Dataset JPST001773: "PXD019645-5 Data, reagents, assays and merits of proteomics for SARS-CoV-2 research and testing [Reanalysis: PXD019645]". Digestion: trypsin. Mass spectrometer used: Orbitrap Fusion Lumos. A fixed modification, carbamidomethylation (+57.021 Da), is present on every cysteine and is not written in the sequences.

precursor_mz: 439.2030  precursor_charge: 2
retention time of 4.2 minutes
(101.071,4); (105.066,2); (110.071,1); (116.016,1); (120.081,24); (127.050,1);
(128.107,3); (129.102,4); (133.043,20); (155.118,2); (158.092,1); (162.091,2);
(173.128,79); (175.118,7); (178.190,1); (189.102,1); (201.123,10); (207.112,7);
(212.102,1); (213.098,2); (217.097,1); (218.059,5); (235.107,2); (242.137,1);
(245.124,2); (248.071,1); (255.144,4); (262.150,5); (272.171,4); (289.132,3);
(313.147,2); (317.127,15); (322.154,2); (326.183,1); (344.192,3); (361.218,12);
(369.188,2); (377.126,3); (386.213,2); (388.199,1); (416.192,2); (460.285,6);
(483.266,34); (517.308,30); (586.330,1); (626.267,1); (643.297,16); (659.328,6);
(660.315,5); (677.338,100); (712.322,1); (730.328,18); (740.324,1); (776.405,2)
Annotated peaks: 175.118 -> y1, 272.171 -> y2, 386.213 -> y3, 483.266 -> y4, 242.137 -> y4²⁺, 643.297 -> y5, 322.154 -> y5²⁺, 730.328 -> y6, 235.107 -> b2, 158.092 -> y1-NH3, 255.144 -> y2-NH3, 369.188 -> y3-NH3, 626.267 -> y5-NH3, 712.322 -> y6-H2O, 217.097 -> b2-H2O, 377.126 -> b3-H2O, 207.112 -> a2, 120.081 -> Imm-F, 133.043 -> Imm-C(cam)
Candidate: FSCPNPR (99%)
Mods: only the fixed ones
Molecular formula: C37H56N12O11S
Theoretical neutral mass: 876.3912 Da
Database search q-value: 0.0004
Residues whose order the peaks leave open: none